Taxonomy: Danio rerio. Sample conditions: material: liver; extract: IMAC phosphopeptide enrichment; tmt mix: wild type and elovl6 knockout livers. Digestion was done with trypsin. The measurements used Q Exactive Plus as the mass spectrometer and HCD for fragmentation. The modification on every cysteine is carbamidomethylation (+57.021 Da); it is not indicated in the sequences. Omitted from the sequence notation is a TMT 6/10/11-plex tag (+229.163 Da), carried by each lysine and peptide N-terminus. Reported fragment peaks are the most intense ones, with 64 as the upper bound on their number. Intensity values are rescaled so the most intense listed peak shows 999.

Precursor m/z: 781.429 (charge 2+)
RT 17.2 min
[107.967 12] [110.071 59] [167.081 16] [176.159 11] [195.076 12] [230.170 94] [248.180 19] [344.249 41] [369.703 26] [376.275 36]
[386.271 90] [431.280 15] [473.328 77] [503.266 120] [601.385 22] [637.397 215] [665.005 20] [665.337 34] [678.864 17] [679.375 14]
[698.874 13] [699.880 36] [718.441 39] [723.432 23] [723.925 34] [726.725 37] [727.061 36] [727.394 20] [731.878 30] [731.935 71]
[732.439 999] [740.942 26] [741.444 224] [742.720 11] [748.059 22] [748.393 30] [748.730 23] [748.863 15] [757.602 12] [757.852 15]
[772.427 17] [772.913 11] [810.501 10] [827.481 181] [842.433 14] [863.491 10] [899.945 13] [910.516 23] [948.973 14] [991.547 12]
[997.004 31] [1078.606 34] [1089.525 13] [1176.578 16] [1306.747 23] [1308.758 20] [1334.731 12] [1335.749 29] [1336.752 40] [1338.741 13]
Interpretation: RPAT(ph)PEQPK
Chance of being right: 0.99
Modified residues: phosphorylation on T4; Molecular formula: C60[13C]8H115N16[15N]2O21P; Theoretical neutral mass: 1560.8431 Da; Cleavages seen: 5 of 8; Organism: Danio rerio; Observed mass: 1560.843 Da
Identified fragments:
y1	376.275
y2	473.328
y3	601.385
y5	827.481
y8	1176.578
b1	386.271
b7	1089.525
y6-H3PO4	910.516
y8-H3PO4	1078.606
b4-H3PO4	637.397
b6-H3PO4	863.491
b7-H3PO4	991.547
precursor-H3PO4²⁺	732.439
precursor-H2O²⁺	772.427
precursor-NH3²⁺	772.913
tag ion	230.170